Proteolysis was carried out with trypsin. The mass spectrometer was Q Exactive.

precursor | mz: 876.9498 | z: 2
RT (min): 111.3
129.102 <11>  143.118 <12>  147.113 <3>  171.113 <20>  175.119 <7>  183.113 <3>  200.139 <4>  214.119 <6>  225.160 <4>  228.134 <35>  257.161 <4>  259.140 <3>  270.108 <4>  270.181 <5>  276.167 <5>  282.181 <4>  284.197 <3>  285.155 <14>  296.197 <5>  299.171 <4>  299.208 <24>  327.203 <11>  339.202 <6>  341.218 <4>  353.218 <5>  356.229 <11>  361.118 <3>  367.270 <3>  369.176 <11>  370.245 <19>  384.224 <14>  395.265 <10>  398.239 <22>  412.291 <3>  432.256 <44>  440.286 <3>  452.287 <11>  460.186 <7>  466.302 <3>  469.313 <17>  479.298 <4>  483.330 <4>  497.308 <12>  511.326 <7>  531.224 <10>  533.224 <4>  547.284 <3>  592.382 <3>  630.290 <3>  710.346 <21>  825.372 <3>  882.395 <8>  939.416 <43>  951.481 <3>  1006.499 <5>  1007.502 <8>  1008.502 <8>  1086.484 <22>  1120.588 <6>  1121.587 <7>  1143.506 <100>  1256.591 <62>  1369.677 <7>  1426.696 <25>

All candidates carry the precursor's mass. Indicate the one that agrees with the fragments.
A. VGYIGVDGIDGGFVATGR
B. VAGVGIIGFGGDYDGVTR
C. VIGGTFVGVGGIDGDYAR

VAGVGIIGFGGDYDGVTR, option B.

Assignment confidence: confident, 99%
Labelled peaks: 175.119: y1, 276.167: y2, 432.256: y4, 547.284: y5, 710.346: y6, 825.372: y7, 882.395: y8, 939.416: y9, 1086.484: y10, 1143.506: y11, 1256.591: y12, 1369.677: y13, 1426.696: y14, 171.113: b2, 228.134: b3, 327.203: b4, 384.224: b5, 497.308: b6, 259.140: y2-NH3, 479.298: b6-H2O, 592.382: b7-H2O, 143.118: a2, 200.139: a3, 299.208: a4, 356.229: a5, 469.313: a6, 214.119: internal GVG, 270.181: internal VGI, 284.197: internal GII, 285.155: internal AGVG, 341.218: internal GIIG